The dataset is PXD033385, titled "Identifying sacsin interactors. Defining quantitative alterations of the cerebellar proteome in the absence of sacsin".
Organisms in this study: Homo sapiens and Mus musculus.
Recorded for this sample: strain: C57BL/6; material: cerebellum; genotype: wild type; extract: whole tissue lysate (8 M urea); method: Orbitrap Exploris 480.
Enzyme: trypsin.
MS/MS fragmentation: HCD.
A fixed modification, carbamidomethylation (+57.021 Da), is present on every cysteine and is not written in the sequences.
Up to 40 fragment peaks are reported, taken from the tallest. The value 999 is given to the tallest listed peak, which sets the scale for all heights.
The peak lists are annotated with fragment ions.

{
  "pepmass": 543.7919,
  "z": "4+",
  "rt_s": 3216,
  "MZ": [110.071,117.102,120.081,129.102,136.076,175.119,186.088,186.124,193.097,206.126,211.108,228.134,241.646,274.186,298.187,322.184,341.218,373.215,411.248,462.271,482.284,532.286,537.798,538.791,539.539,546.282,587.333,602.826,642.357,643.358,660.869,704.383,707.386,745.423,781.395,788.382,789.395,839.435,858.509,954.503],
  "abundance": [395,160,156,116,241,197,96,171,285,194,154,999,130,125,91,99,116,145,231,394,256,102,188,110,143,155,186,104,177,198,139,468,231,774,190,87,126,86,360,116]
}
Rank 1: unassigned